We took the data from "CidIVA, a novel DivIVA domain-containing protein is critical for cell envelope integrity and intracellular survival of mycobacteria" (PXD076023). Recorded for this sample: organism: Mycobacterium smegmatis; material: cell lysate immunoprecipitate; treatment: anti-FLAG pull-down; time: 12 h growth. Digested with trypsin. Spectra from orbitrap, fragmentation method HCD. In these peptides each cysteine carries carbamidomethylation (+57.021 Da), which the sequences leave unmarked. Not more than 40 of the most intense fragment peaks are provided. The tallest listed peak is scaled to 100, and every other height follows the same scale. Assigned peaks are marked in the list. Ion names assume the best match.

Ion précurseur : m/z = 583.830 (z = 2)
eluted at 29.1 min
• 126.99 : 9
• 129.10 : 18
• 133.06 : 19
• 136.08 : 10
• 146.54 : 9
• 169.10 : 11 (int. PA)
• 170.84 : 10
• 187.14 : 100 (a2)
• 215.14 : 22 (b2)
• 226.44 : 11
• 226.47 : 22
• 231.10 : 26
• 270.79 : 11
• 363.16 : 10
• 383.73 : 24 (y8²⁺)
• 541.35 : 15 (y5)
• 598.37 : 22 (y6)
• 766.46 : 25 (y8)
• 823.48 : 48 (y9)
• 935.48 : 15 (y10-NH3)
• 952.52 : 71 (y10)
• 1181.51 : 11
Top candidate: TIEGPAGPIGVR
Probability: 90%
Calculated monoisotopic mass: 1165.6455 Da | Share of listed intensity explained: 68% | Bonds covered: 5 of 11 | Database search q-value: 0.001 | Stretches of unproven order: T1-I2, P5-A6, P8-R12